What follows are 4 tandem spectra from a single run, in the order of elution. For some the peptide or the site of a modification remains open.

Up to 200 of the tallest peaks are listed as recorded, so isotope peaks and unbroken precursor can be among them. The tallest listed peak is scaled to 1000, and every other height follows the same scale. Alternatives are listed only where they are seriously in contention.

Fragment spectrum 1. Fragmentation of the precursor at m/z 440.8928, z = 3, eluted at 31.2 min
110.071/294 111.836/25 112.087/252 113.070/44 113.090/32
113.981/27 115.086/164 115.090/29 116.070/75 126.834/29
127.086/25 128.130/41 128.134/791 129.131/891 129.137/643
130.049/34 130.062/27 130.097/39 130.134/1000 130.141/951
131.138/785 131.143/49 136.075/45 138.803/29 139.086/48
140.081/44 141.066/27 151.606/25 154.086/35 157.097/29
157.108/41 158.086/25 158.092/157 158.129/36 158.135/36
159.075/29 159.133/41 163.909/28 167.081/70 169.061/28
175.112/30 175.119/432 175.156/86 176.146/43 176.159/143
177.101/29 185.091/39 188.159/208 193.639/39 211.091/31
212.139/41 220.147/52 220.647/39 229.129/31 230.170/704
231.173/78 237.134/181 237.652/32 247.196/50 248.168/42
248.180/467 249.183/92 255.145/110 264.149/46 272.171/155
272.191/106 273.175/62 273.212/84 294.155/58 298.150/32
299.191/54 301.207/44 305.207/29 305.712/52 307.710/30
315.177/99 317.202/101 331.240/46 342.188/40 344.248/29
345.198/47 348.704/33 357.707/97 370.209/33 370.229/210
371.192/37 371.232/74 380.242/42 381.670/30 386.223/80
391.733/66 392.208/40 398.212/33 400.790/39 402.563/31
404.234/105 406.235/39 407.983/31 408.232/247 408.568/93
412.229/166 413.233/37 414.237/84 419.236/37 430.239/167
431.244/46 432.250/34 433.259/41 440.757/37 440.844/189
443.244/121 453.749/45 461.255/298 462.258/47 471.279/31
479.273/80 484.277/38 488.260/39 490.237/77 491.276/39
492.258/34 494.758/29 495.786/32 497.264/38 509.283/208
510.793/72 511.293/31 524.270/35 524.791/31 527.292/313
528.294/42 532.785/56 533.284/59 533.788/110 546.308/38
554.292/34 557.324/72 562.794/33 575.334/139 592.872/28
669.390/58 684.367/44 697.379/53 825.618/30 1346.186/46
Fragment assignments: 130.134 reporter; 130.141 reporter; 129.131 reporter; 128.134 reporter; 131.138 reporter; 230.170 whole tag; 129.137 reporter; 175.119 y1; 461.255 b3; 112.087 immonium R-NH3; 408.232 parent-H3PO4+++; 509.283 y5-H3PO4; 412.229 y4-H3PO4; 158.092 y1-NH3; 443.244 b3-H2O; 255.145 y5-H3PO4++; 404.234 b2; 317.202 b1; 315.177 y3-H3PO4; 357.707 b5++; 408.568 parent-H3PO4+++ isotope; 386.223 b2-H2O; 231.173 whole tag isotope; 697.379 b5-NH3; 131.143 reporter; 462.258 b3 isotope; 453.749 y9-H3PO4++; 157.108 y1-H2O; 128.130 reporter; 433.259 a3; 406.235 b6++; 413.233 y4-H3PO4 isotope; 348.704 b5-H2O++; 398.212 internal SGPR; 113.090 immonium R-NH3 isotope; 229.129 y2-NH3; 524.791 b9-H3PO4++
Rank 1: [TMT6plex]-SSGPRPPS[Phospho]AR, 70%; [TMT6plex]-SS[Phospho]GPRPPSAR, 30%
Too few site-determining ions to place the modification firmly.

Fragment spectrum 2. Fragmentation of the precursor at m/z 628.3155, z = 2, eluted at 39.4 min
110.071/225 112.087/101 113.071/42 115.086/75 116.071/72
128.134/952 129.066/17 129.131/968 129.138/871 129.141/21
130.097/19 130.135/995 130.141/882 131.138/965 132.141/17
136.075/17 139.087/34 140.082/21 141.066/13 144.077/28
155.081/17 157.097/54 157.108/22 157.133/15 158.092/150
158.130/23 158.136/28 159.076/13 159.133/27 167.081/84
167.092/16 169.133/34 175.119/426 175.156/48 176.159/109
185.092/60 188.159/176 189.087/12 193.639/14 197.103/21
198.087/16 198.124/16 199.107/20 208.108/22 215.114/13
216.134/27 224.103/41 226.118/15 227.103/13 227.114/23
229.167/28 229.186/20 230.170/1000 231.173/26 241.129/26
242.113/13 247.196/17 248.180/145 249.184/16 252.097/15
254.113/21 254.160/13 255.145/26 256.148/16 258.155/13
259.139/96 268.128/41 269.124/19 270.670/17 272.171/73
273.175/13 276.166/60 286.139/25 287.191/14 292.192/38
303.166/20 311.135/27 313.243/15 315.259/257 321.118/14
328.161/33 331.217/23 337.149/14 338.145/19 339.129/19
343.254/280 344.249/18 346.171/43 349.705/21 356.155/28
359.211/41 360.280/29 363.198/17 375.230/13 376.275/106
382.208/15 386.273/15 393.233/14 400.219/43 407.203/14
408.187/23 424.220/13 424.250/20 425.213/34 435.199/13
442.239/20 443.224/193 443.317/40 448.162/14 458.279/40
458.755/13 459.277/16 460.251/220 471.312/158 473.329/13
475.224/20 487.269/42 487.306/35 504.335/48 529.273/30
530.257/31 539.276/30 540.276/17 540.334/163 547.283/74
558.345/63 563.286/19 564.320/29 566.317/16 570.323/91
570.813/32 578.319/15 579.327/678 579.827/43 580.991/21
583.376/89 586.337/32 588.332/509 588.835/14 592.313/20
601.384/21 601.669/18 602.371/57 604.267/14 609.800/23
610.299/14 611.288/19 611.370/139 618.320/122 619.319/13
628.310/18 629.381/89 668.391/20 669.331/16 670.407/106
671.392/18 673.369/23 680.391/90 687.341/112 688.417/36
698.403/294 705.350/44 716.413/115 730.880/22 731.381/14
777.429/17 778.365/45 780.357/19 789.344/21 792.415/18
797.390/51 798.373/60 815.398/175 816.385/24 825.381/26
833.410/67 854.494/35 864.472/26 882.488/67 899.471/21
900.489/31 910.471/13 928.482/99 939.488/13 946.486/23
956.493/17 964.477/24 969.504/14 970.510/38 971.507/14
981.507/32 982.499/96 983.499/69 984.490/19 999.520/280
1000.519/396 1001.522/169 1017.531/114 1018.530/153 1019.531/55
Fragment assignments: 230.170 whole tag; 130.135 reporter; 129.131 reporter; 131.138 reporter; 128.134 reporter; 130.141 reporter; 129.138 reporter; 579.327 parent-H3PO4++; 175.119 y1; 698.403 b5-H3PO4; 343.254 b1; 315.259 a1; 460.251 y4; 443.224 y4-NH3; 815.398 y8-H3PO4; 540.334 b3-H3PO4; 471.312 b2; 158.092 y1-NH3; 611.370 b4-H3PO4; 618.320 y6; 687.341 y7-H3PO4; 112.087 immonium R-NH3; 259.139 y2-NH3; 547.283 y5; 882.488 b7-H3PO4; 276.166 y2; 778.365 b5-H2O; 346.171 y3-NH3; 579.827 parent-H3PO4++ isotope; 268.128 internal PST-H2O; 443.317 a2; 530.257 y5-NH3; 529.273 y5-H2O; 231.173 whole tag isotope; 286.139 internal PST; 157.108 y1-H2O; 129.141 reporter; 442.239 y4-H2O; 628.310 parent++; 132.141 reporter isotope; 363.198 y3; 619.319 y6 isotope; 258.155 y2-H2O
Rank 1: [TMT6plex]-LQS[Phospho]ASPSTR, 99%
Calculated mass: 1254.6172 Da
Bonds covered: 8 of 8
Order not shown by the fragments: none

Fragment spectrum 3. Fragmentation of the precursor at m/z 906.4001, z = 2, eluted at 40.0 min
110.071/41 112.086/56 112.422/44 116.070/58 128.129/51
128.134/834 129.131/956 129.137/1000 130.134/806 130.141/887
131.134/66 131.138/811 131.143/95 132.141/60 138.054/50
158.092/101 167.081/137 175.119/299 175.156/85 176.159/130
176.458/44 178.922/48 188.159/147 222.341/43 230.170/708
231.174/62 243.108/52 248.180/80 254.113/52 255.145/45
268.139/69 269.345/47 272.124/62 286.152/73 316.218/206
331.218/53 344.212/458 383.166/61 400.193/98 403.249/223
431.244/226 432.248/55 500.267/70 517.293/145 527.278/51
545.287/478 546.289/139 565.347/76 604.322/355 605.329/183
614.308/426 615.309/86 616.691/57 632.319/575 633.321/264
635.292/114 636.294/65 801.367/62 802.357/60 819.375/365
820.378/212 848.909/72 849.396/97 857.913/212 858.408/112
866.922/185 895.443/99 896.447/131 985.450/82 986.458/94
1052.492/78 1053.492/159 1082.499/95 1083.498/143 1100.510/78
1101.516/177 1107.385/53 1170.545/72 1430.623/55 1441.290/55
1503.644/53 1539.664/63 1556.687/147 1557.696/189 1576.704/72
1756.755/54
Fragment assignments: 129.137 reporter; 129.131 reporter; 130.141 reporter; 128.134 reporter; 131.138 reporter; 130.134 reporter; 230.170 whole tag; 632.319 b4; 545.287 b3; 344.212 b1; 614.308 b4-H2O; 819.375 y7; 604.322 a4; 175.119 y1; 633.321 b4 isotope; 431.244 b2; 403.249 a2; 820.378 y7 isotope; 316.218 a1; 605.329 a4 isotope; 517.293 a3; 546.289 b3 isotope; 635.292 y5; 158.092 y1-NH3; 895.443 b7-H3PO4; 400.193 y3-NH3; 131.143 reporter; 1082.499 y10-H3PO4; 986.458 y9-H3PO4 isotope; 615.309 b4-H2O isotope; 985.450 y9-H3PO4; 286.152 y2-NH3; 131.134 reporter; 636.294 y5 isotope; 801.367 y7-H2O; 272.124 internal PSS; 231.174 whole tag isotope; 132.141 reporter isotope; 112.086 immonium R-NH3; 432.248 b2 isotope; 243.108 internal NQ; 254.113 internal PSS-H2O; 527.278 b3-H2O; 128.129 reporter
Rank 1: [TMT6plex]-NSNSPPS[Phospho]PSSMNQR, 95%
Calculated mass: 1810.7872 Da
Bonds covered: 7 of 13
Order not shown by the fragments: P5-S7, P8-S9, S10-Q13

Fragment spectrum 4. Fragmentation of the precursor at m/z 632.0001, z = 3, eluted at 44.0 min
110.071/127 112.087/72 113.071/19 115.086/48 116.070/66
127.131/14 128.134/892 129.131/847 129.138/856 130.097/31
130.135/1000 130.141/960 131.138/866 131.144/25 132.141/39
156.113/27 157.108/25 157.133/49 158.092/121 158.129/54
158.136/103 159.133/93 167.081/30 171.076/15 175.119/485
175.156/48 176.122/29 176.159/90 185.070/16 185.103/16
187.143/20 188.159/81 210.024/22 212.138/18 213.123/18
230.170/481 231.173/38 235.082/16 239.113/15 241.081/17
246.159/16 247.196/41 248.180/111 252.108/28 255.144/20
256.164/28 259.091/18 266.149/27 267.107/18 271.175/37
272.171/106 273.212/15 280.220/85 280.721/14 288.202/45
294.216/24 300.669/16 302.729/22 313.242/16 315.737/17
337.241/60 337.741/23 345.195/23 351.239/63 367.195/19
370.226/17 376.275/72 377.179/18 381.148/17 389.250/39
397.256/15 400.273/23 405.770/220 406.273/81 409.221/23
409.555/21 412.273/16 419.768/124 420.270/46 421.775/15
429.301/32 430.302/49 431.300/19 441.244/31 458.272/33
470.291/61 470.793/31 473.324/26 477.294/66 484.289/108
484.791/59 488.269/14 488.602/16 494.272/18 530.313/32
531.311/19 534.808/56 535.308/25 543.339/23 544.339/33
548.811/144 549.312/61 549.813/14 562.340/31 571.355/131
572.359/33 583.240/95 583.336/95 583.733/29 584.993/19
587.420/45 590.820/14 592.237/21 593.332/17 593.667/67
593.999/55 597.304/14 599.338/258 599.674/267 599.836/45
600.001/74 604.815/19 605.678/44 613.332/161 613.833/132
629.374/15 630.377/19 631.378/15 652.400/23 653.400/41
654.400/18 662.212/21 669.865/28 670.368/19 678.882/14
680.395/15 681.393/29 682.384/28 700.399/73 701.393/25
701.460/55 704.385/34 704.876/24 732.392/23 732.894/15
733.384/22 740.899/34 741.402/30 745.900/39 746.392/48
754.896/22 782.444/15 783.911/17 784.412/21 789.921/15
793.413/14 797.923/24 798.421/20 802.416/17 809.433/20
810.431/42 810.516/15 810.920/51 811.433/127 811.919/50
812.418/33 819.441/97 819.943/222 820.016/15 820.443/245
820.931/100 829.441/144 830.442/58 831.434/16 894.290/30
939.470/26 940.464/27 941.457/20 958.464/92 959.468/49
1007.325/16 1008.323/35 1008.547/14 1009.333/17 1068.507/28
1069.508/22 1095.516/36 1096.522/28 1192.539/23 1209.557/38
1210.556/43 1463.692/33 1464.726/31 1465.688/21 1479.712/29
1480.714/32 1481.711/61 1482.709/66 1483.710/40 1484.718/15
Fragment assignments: 130.135 reporter; 130.141 reporter; 128.134 reporter; 131.138 reporter; 129.138 reporter; 129.131 reporter; 175.119 y1; 230.170 whole tag; 599.674 parent-H3PO4+++ isotope; 599.338 parent-H3PO4+++; 613.332 b6++; 548.811 b5++; 829.441 y7-H3PO4; 613.833 b6++ isotope; 571.355 y5-H3PO4; 110.071 immonium H; 419.768 b3++; 158.092 y1-NH3; 484.289 b4++; 700.399 y6-H3PO4; 112.087 immonium R-NH3; 351.239 b2++; 549.312 b5++ isotope; 484.791 b4++ isotope; 830.442 y7-H3PO4 isotope; 420.270 b3++ isotope; 288.202 y2; 389.250 y3; 132.141 reporter isotope; 231.173 whole tag isotope; 271.175 y2-NH3; 704.385 b8-H3PO4++; 458.272 y4-H3PO4; 572.359 y5-H3PO4 isotope; 176.122 y1 isotope; 131.144 reporter; 157.108 y1-H2O; 294.216 b1++; 604.815 b6-NH3++; 381.148 internal NHE; 127.131 reporter; 549.813 b5++ 2nd isotope
Rank 1: [TMT6plex]-K[TMT6plex]NHEEEIS[Phospho]TLR, 98%
Calculated mass: 1892.9763 Da
Bonds covered: 9 of 10
Order not shown by the fragments: I7-S8

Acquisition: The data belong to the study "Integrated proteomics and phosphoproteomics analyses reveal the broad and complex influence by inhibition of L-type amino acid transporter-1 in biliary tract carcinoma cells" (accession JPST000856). The sample was sourced from Homo sapiens. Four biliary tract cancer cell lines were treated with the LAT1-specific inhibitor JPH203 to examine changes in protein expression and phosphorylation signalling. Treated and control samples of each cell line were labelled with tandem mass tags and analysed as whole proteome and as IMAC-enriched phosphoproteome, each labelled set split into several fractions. Experimental condition: strain: KKU-213; material: biliary tract cancer cells; extract: IMAC phosphopeptide enrichment. The protease used was trypsin. Analysis was carried out on Q Exactive.